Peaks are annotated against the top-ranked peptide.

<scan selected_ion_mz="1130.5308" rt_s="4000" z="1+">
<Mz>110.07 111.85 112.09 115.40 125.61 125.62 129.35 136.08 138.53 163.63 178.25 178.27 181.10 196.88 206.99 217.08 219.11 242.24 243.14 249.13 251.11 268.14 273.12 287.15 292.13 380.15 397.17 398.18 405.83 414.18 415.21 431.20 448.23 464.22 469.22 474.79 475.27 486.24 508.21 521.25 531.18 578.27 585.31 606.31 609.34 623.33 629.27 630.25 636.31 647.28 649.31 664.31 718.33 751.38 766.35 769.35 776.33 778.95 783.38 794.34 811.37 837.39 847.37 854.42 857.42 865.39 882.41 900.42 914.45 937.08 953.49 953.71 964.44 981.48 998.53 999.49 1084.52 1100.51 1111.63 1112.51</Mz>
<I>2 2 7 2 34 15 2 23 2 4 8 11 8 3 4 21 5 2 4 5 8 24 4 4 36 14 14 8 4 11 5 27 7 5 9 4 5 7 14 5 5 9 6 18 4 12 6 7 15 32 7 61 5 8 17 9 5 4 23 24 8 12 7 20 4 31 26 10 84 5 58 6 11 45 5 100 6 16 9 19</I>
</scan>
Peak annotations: y2 (249.13) | y5 (623.33) | y7 (914.45) | b2 (217.08) | b3 (380.15) | b4 (508.21) | b5 (664.31) | b6 (811.37) | b7 (882.41) | b8 (981.48) | y5-NH3 (606.31) | b5-NH3 (647.28) | b6-NH3 (794.34) | b7-NH3 (865.39) | b8-NH3 (964.44) | a5 (636.31) | a6 (783.38) | a7 (854.42) | a8 (953.49) | precursor-H2O (1112.51) | int YQR (448.23) | immonium R-NH3 (112.09) | immonium Y (136.08)
Call: SEYQRFAVM
Confidence: confident
Modifications: none
Molecular formula: C50H75N13O15S
Theoretical neutral mass: 1129.5226 Da
Error: +0.8 ppm
Bonds covered: 7 of 8
Protein match: Ribonucleoside-diphosphate reductase subunit M2 B (RRM2B, Q7LG56)
Position in protein: 329-337
Precursor neutral mass: 1129.524 Da
Residues whose order the peaks leave open: S1-E2

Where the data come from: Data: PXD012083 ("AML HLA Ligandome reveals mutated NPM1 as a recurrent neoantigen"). This one is from Homo sapiens. Take into account that no protease digestion was applied to these peptides. These are HCD spectra.